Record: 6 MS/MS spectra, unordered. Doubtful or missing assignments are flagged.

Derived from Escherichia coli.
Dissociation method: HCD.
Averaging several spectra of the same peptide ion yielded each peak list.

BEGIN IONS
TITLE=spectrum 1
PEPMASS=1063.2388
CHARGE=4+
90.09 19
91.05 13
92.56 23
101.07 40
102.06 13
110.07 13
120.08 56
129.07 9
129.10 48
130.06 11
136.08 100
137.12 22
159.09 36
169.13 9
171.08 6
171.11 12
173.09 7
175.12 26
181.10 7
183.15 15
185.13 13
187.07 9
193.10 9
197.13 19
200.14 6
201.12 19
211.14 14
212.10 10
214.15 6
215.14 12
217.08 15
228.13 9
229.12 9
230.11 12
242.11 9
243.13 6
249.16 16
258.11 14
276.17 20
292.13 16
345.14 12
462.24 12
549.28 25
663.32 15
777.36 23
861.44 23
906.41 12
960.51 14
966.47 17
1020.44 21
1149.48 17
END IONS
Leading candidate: LGFKGETQVTDQLTGYGQWEYQIQGN[Deamidated]SAENENNSWTR (fairly high, 90%)
Backbone bonds with an ion: 12 of 36; Source protein: Outer membrane porin C (ompC, P06996); Location: 59-95
Labelled peaks:
| m/z | ion |
|---|---|
| 101.07 | Imm-Q |
| 102.06 | Imm-E |
| 120.08 | Imm-F |
| 136.08 | Imm-Y |
| 159.09 | Imm-W |
| 171.11 | b2+ |
| 175.12 | y1+ |
| 187.07 | internal GE |
| 197.13 | internal LT-H2O |
| 200.14 | internal QV-CO |
| 201.12 | internal VT |
| 212.10 | internal TQ-H2O |
| 215.14 | internal LT |
| 217.08 | internal TD |
| 228.13 | internal QV |
| 230.11 | internal TQ |
| 276.17 | y2+ |
| 292.13 | internal YQ |
| 345.14 | internal TDQ |
| 462.24 | y3+ |
| 549.28 | y4+ |
| 663.32 | y5+ |
| 777.36 | y6+ |
| 861.44 | b8+ |
| 906.41 | y7+ |
| 960.51 | b9+ |
| 1020.44 | y8+ |
| 1149.48 | y9+ |

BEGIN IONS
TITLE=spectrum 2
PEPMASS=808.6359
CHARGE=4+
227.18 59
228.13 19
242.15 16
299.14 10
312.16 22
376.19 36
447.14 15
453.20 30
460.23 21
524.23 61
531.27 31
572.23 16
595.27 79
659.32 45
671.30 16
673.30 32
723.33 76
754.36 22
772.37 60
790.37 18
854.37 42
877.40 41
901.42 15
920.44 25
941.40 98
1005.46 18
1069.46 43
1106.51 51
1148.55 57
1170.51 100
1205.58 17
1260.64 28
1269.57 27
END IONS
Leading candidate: LLDSEDVFIDLLTDSGTGAVTQSMQAAM[Oxidation]MR (low, 45%); LLDSEDVFIDLLTDSGTGAVTQSMQAAMM[Oxidation]R (low, 45%)
Source protein: Tryptophanase (tnaA, P0A853); Location: 40-69
Labelled peaks (first sequence):
| m/z | ion |
|---|---|
| 227.18 | b2+ |
| 228.13 | internal GAV |
| 376.19 | internal FID |
| 447.14 | internal DSED |
| 453.20 | y3+ |
| 460.23 | y4-CH4SO+ |
| 524.23 | y4+ |
| 531.27 | y5-CH4SO+ |
| 595.27 | y5+ |
| 659.32 | y6-CH4SO+ |
| 673.30 | b6+ |
| 723.33 | y6+ |
| 754.36 | b7-H2O+ |
| 772.37 | b7+ |
| 790.37 | y7-CH4SO+ |
| 854.37 | y7+ |
| 877.40 | y8-CH4SO+ |
| 901.42 | b8-H2O+ |
| 941.40 | y8+ |
| 1005.46 | y9-CH4SO+ |
| 1069.46 | y9+ |
| 1106.51 | y10-CH4SO+ |
| 1170.51 | y10+ |
| 1205.58 | y11-CH4SO+ |
| 1260.64 | b11+ |
| 1269.57 | y11+ |

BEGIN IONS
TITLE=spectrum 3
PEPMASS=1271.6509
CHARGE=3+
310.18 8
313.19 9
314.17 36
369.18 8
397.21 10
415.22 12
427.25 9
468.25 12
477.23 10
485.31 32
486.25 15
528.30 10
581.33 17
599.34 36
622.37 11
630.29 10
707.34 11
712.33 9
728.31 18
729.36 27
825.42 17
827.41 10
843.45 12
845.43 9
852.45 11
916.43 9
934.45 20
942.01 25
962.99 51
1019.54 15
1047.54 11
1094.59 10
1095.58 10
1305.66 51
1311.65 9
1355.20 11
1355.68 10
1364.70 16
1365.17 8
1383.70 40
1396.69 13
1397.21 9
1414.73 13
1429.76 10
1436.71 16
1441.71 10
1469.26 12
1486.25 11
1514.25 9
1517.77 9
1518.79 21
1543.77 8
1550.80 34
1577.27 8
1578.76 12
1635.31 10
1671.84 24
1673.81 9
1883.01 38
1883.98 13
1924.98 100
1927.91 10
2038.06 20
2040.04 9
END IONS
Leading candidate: LAEIYSEAGLPDGVFNVLPGVGAETGQYLTEHPGIAK (medium, 65%); LAEIYSEAGLPN[Deamidated]GVFNVLPGVGAETGQYLTEHPGIAK (very low, 20%)
Labelled peaks (first sequence):
| m/z | ion |
|---|---|
| 314.17 | b3+ |
| 369.18 | internal PDGV |
| 427.25 | b4+ |
| 477.23 | internal AEIY |
| 485.31 | y5+ |
| 622.37 | y6+ |
| 630.29 | internal PDGVFN |
| 827.41 | y16-H2O++ |
| 852.45 | y8+ |
| 916.43 | b9-H2O+ |
| 934.45 | b9+ |
| 962.99 | y19++ |
| 1019.54 | y20++ |
| 1047.54 | b10+ |
| 1383.70 | y27++ |
| 1414.73 | y13+ |
| 1543.77 | y14+ |
| 1671.84 | y16+ |
| 1924.98 | y19+ |
| 2038.06 | y20+ |

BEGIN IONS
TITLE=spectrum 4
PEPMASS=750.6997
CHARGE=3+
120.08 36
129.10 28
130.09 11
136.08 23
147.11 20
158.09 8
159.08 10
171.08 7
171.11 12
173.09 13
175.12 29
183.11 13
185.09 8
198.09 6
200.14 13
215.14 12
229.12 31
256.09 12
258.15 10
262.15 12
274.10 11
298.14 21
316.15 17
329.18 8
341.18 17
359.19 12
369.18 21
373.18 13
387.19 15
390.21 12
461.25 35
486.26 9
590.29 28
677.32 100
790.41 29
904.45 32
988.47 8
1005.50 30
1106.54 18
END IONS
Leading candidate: LDSAVTNLN[Deamidated]NTTTNLSEAQSR (very low, 35%); LDSAVTN[Deamidated]LNNTTTNLSEAQSR (very low, 35%); LDSAVTNLNN[Deamidated]TTTNLSEAQSR (very low, 25%)
Source protein: Flagellin (fliC, P04949); Location: 435-455
Labelled peaks (first sequence):
| m/z | ion |
|---|---|
| 158.09 | y1-NH3+ |
| 159.08 | internal SA |
| 171.11 | internal AV |
| 175.12 | y1+ |
| 229.12 | b2+ |
| 256.09 | internal DSA-H2O |
| 258.15 | internal SAV |
| 262.15 | y2+ |
| 274.10 | internal DSA |
| 298.14 | b3-H2O+ |
| 316.15 | b3+ |
| 329.18 | internal TNL |
| 359.19 | a4+ |
| 369.18 | b4-H2O+ |
| 373.18 | internal DSAV |
| 387.19 | b4+ |
| 390.21 | y3+ |
| 461.25 | y4+ |
| 486.26 | b5+ |
| 590.29 | y5+ |
| 677.32 | y6+ |
| 790.41 | y7+ |
| 904.45 | y8+ |
| 988.47 | y9-NH3+ |
| 1005.50 | y9+ |
| 1106.54 | y10+ |

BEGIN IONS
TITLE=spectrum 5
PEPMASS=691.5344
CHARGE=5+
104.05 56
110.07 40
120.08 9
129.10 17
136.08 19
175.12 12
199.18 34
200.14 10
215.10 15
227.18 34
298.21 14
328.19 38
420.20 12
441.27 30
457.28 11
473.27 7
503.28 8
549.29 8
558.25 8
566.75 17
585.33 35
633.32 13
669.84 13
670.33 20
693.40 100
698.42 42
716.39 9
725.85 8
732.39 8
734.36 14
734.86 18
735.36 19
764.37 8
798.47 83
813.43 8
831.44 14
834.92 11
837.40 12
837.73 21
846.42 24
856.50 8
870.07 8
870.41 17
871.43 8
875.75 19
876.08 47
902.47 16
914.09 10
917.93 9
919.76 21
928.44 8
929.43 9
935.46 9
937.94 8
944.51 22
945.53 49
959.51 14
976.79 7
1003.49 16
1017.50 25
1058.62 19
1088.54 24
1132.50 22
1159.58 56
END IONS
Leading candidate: KTNLAGLMDGYFHHEASIEGGQHLN[Deamidated]VNVMNR (medium, 65%); KTNLAGLMDGYFHHEASIEGGQ[Deamidated]HLNVNVMNR (very low, 30%)
Source protein: Formate acetyltransferase 1 (pflB, P09373); Location: 683-713
Labelled peaks (first sequence):
| m/z | ion |
|---|---|
| 104.05 | Imm-M |
| 110.07 | Imm-H |
| 120.08 | Imm-F |
| 136.08 | Imm-Y |
| 175.12 | y1+ |
| 328.19 | internal LN[Deamidated]V |
| 420.20 | y3+ |
| 457.28 | b4+ |
| 549.29 | y9++ |
| 585.33 | b6+ |
| 633.32 | y5+ |
| 670.33 | y12++ |
| 698.42 | b7+ |
| 725.85 | y13-H2O++ |
| 732.39 | y6+ |
| 734.86 | y13++ |
| 735.36 | y13++ iso1 |
| 834.92 | y15++ |
| 837.40 | y22+++ |
| 837.73 | y22+++ iso1 |
| 870.41 | y16++ |
| 875.75 | y23+++ |
| 876.08 | y23+++ iso1 |
| 928.44 | b17-NH3++ |
| 944.51 | b9+ |
| 1003.49 | y18++ |

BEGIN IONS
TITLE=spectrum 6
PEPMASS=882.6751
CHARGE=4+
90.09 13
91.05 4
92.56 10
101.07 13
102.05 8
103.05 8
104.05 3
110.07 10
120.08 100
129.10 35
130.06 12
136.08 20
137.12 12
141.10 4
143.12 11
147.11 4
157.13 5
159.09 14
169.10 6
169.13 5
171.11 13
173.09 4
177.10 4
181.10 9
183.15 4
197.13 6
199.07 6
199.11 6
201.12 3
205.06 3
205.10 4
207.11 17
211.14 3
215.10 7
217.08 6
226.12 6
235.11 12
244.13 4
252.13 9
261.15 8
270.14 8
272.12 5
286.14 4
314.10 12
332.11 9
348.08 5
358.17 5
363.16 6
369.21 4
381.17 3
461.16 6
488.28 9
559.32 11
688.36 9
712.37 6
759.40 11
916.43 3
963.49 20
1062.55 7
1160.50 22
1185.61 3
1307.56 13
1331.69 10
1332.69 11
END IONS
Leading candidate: KPVNSWTCEDFLAVDESFQPTAVGFAEALNNK (fairly high, 90%)
Backbone bonds with an ion: 13 of 31; Source protein: Acid stress chaperone HdeA (hdeA, P0AES9); Location: 32-63
Labelled peaks:
| m/z | ion |
|---|---|
| 101.07 | Imm-Q |
| 102.05 | Imm-E |
| 120.08 | Imm-F |
| 129.10 | y1-H2O+ |
| 143.12 | internal AV-CO |
| 147.11 | y1+ |
| 159.09 | Imm-W |
| 169.13 | internal PV-CO |
| 171.11 | internal AV |
| 173.09 | internal TA |
| 177.10 | internal GF-CO |
| 181.10 | internal PT-H2O |
| 197.13 | internal PV |
| 199.07 | internal ES-H2O |
| 199.11 | internal PT |
| 205.06 | internal TC |
| 205.10 | internal GF |
| 207.11 | internal SF-CO |
| 215.10 | internal VD |
| 217.08 | internal ES |
| 226.12 | internal QP |
| 235.11 | internal SF |
| 244.13 | y2-NH3+ |
| 252.13 | internal PTA-H2O |
| 261.15 | y2+ |
| 270.14 | internal PTA |
| 272.12 | internal AEA |
| 286.14 | internal AVD |
| 314.10 | internal DES-H2O |
| 332.11 | internal DES |
| 348.08 | internal CED |
| 358.17 | y3-NH3+ |
| 363.16 | internal SFQ |
| 369.21 | internal PTAV |
| 488.28 | y4+ |
| 559.32 | y5+ |
| 688.36 | y6+ |
| 712.37 | b6+ |
| 759.40 | y7+ |
| 916.43 | b8+ |
| 963.49 | y9+ |
| 1062.55 | y10+ |
| 1160.50 | b10+ |
| 1307.56 | b11+ |
| 1331.69 | y13+ |
| 1332.69 | y13+ iso1 |